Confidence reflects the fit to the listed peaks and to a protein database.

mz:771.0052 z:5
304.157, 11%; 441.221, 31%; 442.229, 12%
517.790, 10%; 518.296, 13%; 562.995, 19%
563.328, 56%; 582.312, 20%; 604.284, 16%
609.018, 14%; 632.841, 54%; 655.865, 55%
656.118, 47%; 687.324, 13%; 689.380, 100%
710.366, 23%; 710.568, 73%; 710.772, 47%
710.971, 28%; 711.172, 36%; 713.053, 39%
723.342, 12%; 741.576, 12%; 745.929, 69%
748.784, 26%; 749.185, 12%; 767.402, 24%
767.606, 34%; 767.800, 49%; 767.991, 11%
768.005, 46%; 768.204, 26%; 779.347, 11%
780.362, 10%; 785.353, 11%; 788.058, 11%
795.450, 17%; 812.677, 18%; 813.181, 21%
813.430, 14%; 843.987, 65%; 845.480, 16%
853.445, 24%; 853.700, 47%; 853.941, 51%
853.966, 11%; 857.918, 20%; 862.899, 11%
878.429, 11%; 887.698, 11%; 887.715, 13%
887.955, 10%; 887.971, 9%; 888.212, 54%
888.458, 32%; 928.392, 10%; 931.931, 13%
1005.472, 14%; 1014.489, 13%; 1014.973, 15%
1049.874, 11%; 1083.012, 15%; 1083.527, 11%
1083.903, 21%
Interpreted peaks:
y9^2: 517.790
y10^2 +E: 582.312
y11^2 +T: 632.841
y12^2 +L: 689.380
y13^2 +L: 745.929
y14^2 +V: 795.450
y15^2 +P: 843.987
y15^3: 562.995
y19^3: 713.053
y30^5: 710.366
b3 +IW(kyn)H: 441.221
b4 +Y: 604.284
b13^2: 857.918
b16^2 +PSE: 1014.489
b17^2 +H: 1083.012
b5-H2O: 687.324
b16-H2O^2: 1005.472
prec-H2O^5: 767.402
prec-NH3^5: 767.606
y30^5+i: 710.568
y30^5+2i: 710.772
y30^5+3i: 710.971
prec-NH3^5+i: 767.800
prec-NH3^5+2i: 768.005
prec-NH3^5+3i: 768.204
Leading candidate: IW(kyn)HYTFYTDLRVDPSEHPVLLTEAPLNPRPNR, probability 0.40; other, probability 0.60
Neutral mass: 3849.990 Da

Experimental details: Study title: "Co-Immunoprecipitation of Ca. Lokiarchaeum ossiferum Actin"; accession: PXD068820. Biological source: Candidatus Lokiarchaeum ossiferum. Digestion enzyme: trypsin. Acquisition was done on timsTOF HT.